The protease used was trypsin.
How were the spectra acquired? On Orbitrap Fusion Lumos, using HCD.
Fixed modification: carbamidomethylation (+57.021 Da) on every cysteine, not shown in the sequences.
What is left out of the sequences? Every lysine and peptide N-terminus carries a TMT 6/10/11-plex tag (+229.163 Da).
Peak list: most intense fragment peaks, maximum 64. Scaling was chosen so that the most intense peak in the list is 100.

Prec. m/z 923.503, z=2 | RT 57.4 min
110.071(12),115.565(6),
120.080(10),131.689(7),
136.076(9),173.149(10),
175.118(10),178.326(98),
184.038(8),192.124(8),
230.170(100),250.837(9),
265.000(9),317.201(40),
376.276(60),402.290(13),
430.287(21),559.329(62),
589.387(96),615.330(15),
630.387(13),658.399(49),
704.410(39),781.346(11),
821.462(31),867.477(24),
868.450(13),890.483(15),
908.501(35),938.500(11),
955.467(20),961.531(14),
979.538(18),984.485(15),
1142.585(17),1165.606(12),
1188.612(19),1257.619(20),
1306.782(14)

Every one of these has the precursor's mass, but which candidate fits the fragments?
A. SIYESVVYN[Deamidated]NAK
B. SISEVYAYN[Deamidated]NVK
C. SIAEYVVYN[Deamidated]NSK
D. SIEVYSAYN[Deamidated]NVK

D. Compare the matched b and y ions: 5 for A, 11 for B, 3 for C and 14 for D.

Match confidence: very strong, 99%
Interpreted peaks: 376.276 (y1 +K) | 589.387 (y3 +NV) | 704.410 (y4 +N[Deamidated]) | 867.477 (y5 +Y) | 1188.612 (y8 +YSA) | 317.201 (b1 +S) | 430.287 (b2 +I) | 559.329 (b3 +E) | 658.399 (b4 +V) | 821.462 (b5 +Y) | 908.501 (b6 +S) | 979.538 (b7 +A) | 1142.585 (b8 +Y) | 1257.619 (b9 +N[Deamidated]) | 890.483 (b6-18) | 402.290 (a2) | 136.076 (imm(Y)) | 230.170 (intact tag)